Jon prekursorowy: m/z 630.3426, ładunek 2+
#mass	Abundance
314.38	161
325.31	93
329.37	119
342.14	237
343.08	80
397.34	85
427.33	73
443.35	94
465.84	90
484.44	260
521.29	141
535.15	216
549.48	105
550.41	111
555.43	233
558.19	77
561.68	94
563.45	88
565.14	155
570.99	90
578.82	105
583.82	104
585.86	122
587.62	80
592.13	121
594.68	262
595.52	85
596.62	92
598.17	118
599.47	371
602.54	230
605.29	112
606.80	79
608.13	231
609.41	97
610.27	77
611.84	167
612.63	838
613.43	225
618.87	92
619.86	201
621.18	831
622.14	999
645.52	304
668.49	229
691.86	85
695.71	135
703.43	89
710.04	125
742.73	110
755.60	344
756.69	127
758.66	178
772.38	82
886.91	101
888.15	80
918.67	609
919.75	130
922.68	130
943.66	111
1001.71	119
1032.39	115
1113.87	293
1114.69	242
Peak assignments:
397.34 → y3 +HLK
484.44 → y4 +S
555.43 → y5 +A
668.49 → y6 +L
755.60 → y7 +S
918.67 → y8 +Y
325.31 → b3-NH3
314.38 → a3
621.18 → precursor-H2O++
756.69 → y7 iso1
919.75 → y8 iso1
First choice: NNLYSLASHLK
Estimated probability: 99%
Calculated monoisotopic mass: 1258.6670 Da
Intensity explained: 26%
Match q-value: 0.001
Organism: Saccharomyces cerevisiae

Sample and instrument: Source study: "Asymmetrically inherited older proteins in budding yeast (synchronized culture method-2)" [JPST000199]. The sample was sourced from Saccharomyces cerevisiae. Experimental condition: run type: fraction series; material: daughter cells; time: one synchronized cell cycle from virgin G1 cells; fraction: 20. The peptides come from proteins digested with trypsin. Mass spectrometer used: LTQ Orbitrap. Fragments were measured at unit resolution, so match them within 0.5 m/z.